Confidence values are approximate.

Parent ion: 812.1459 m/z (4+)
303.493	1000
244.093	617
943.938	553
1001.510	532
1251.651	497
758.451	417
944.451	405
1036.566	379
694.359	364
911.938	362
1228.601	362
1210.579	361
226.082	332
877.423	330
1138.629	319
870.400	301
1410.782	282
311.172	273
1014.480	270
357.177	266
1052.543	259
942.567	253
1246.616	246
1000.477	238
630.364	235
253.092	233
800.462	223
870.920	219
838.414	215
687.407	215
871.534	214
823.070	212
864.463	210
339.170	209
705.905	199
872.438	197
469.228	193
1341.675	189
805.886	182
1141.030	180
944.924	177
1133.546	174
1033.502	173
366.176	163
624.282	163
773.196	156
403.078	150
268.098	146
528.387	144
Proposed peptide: ENIIFYHDLTLFEDELHDHGISVM[+15.9949]SVR
Conf.: 0.90
Runners-up: none
PTMs: oxidation on M24
Protein match: TIP41-like protein (Dmel\CG9578, Q9W5W6)
Protein's organism: Drosophila melanogaster
Precursor neutral mass: 3244.554 Da
Stretches of unproven order: E1-N2, I4-T10, D14-D18, G20-I21, S22-R27
Peaks accounted for: 244.093 [b2] | 943.938 [y16²⁺] | 1001.510 [y9] | 694.359 [y6] | 911.938 [y16-CH4SO²⁺] | 1228.601 [b10-H2O] | 226.082 [b2-H2O] | 870.400 [y15²⁺] | 1014.480 [b8-H2O] | 357.177 [b3] | 1052.543 [y10-CH4SO] | 1246.616 [b10] | 1000.477 [y17²⁺] | 800.462 [y8-CH4SO] | 864.463 [y8] | 339.170 [b3-H2O] | 1341.675 [b11-H2O] | 805.886 [y14²⁺] | 366.176 [int. HDL]

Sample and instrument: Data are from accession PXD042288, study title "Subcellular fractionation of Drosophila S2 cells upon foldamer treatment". Origin (species): Drosophila melanogaster. Sample conditions: material: cultured cells; medium: Schneider's Drosophila medium; time: 48 h. The sample was digested using trypsin. The instrument in this experiment was Q Exactive HF; ions were fragmented by HCD.